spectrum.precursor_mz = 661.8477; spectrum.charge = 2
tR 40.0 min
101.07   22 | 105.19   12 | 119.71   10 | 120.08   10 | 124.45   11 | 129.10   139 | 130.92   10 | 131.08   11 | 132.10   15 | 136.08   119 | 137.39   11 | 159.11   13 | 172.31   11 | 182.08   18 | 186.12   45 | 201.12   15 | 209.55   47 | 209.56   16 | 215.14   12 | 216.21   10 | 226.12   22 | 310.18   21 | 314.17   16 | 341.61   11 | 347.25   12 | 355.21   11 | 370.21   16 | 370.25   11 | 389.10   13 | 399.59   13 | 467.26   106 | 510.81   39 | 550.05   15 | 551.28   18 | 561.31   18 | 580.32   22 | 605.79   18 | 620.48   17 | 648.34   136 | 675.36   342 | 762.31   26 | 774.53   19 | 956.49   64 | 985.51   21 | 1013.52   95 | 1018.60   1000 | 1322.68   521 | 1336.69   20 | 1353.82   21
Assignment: RQIYNPPSGKY
Estimated probability: 99%
Could also be: n/a
PTMs: none; Calculated mass: 1321.6779 Da; Precursor mass error: +2.2 ppm; Explained intensity: 31%; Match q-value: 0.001; Order not fixed by the main ion series: R1-Y4, P7-S8
Peak assignments: {"675.36": "b5", "648.34": "y6", "136.08": "imm Y", "467.26": "internal PPSGK", "1013.52": "b9", "956.49": "b8", "101.07": "imm Q", "310.18": "y2", "561.31": "b4", "551.28": "y5", "182.08": "y1", "370.21": "internal PSGK", "370.25": "a3"}

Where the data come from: The biological source of the sample is Homo sapiens. The peptides were not produced by a protease digestion step. The instrument was Q Exactive HF.